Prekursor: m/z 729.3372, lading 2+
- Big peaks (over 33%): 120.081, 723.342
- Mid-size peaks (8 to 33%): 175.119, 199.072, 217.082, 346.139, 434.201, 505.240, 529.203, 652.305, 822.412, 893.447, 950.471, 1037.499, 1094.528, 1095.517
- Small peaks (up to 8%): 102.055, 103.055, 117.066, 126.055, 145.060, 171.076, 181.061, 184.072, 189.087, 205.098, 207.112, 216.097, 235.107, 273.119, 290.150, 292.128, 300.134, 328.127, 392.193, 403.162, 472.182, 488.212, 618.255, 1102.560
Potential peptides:
1. ESFGSGAVAFAGSDR | firm, 99%
Modifications: none
Elemental formula: C62H92N18O23
Explained intensity: 87%
Backbone bonds with an ion: 12 of 14
Residues whose order the peaks leave open: E1-S2, G12-S13
Annotated peaks:
- 102.055: a1
- 117.066: GS-CO internal
- 120.081: immonium F
- 145.060: GS internal
- 175.119: y1
- 189.087: a2
- 199.072: b2-H2O
- 205.098: FG internal
- 207.112: SF-CO internal
- 216.097: SGA internal
- 217.082: b2
- 235.107: SF internal
- 273.119: y2-NH3
- 290.150: y2
- 292.128: SFG internal
- 346.139: b3-H2O
- 403.162: b4-H2O
- 434.201: y4
- 488.212: y5-NH3
- 505.240: y5
- 618.255: b7-H2O
- 652.305: y6
- 723.342: y7
- 822.412: y8
- 893.447: y9
- 950.471: y10
- 1037.499: y11
- 1094.528: y12

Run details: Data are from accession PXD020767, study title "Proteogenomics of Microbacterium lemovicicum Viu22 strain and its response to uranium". Taxonomy: Microbacterium sp. LEw-1055. Shotgun proteomics of the bacterium Microbacterium lemovicicum Viu22 exposed to 10 µM uranyl nitrate versus an untreated control, sampled at 30 min, 4 h and 24 h. Proteins were identified against a database derived from the strain's complete genome. Sample details: strain: Viu22. Proteins were proteolysed with trypsin. Spectra were acquired on Q Exactive HF.